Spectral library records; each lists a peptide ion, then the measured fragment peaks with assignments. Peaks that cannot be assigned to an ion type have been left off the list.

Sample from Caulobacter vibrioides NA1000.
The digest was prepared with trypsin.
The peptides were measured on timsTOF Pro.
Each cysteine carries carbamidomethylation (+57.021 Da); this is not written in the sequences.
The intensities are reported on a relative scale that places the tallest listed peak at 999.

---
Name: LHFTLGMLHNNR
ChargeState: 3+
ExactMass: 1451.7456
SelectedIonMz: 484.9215
MZ: [223.158, 251.151, 285.135, 392.698, 398.217, 403.204, 469.238, 540.263, 641.374, 653.347, 661.330, 669.371, 824.379, 841.408, 954.487, 1055.537, 1202.607, 1339.666]
rel_int: [56, 315, 55, 88, 61, 611, 57, 999, 55, 458, 71, 151, 79, 901, 820, 231, 338, 681]
label: ["a(2)", "b(2)", "internal HF", "y(6)++", "b(3)", "y(3)", "y(8)-NH3++", "y(4)", "a(6)", "y(5)", "y(11)-H2O++", "b(6)", "y(7)-NH3", "y(7)", "y(8)", "y(9)", "y(10)", "y(11)"]
ID confidence: 99%

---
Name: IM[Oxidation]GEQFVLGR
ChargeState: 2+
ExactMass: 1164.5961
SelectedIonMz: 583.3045
MZ: [232.139, 261.124, 345.222, 444.295, 518.250, 526.763, 575.249, 591.360, 702.391, 719.419, 848.467, 887.464, 905.482, 988.523, 1035.491, 1052.516, 1165.600]
rel_int: [82, 178, 178, 278, 62, 210, 68, 430, 78, 425, 100, 62, 999, 223, 121, 175, 600]
label: ["y(2)", "b(2)", "y(3)", "y(4)", "y(9)-NH3++", "y(9)++", "b(5)", "y(5)", "y(6)-NH3", "y(6)", "y(7)", "y(8)-H2O", "y(8)", "y(9)-CH4SO", "y(9)-NH3", "y(9)", "p"]
ID confidence: 99%